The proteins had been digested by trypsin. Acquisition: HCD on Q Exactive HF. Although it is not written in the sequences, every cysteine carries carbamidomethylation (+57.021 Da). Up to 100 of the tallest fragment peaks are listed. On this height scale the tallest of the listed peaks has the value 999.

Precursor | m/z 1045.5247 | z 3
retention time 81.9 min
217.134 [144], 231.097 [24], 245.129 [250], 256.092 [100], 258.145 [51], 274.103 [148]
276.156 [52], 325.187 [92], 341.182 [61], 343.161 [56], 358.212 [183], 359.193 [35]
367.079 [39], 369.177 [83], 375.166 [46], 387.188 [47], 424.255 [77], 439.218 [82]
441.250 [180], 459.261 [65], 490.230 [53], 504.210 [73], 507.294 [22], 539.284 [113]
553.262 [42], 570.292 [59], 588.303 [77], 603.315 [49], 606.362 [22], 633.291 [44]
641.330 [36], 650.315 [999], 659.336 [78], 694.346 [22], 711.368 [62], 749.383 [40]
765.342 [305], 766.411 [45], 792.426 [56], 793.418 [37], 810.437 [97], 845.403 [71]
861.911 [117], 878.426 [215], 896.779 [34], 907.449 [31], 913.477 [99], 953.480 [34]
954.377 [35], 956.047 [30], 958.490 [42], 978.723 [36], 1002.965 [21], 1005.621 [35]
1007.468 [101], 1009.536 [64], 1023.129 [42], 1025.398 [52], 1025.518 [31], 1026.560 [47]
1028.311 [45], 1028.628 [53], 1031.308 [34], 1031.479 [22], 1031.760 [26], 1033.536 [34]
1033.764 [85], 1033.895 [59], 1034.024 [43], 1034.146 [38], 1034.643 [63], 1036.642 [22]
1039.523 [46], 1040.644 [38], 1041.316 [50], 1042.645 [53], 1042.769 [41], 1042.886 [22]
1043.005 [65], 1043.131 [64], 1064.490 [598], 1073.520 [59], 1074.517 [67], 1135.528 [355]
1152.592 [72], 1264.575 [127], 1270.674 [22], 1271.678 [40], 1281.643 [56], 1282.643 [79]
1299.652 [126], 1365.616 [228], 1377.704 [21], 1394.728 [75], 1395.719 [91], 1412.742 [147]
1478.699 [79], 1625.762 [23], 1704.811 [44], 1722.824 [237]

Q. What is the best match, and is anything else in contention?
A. ADSLPNLVDLNFLPFLTEAGEIDPNYEK
Probability correct: 99%

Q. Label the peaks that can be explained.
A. 217.134 is internal PF-CO; 231.097 is internal TE; 245.129 is internal PF; 256.092 is b3-H2O; 258.145 is y2-H2O; 274.103 is b3; 276.156 is y2; 325.187 is internal LPN; 343.161 is internal DLN; 358.212 is internal FLP; 359.193 is a4; 369.177 is b4-H2O; 375.166 is internal PNY; 387.188 is b4; 424.255 is internal PNLV; 439.218 is y3; 459.261 is internal PFLT; 490.230 is internal DLNF; 504.210 is internal PNYE; 539.284 is internal PNLVD; 553.262 is y4; 588.303 is internal PFLTE; 633.291 is y5-NH3; 650.315 is y5; 659.336 is internal PFLTEA; 694.346 is b7-NH3; 711.368 is b7; 765.342 is y6; 792.426 is b8-H2O; 810.437 is b8; 861.911 is y15++; 878.426 is y7; 907.449 is b9-H2O; 1007.468 is y8; 1039.523 is precursor-H2O+++; 1064.490 is y9; 1135.528 is y10; 1152.592 is b11; 1264.575 is y11; 1281.643 is b12-H2O; 1282.643 is b12-NH3; 1299.652 is b12; 1365.616 is y12; 1394.728 is b13-H2O; 1395.719 is b13-NH3; 1412.742 is b13; 1478.699 is y13; 1625.762 is y14; 1704.811 is y15-H2O; 1722.824 is y15

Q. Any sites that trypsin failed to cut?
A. Missed cleavages: none.

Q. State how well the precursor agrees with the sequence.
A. Expected m/z 1045.5238; deviation +0.9 ppm.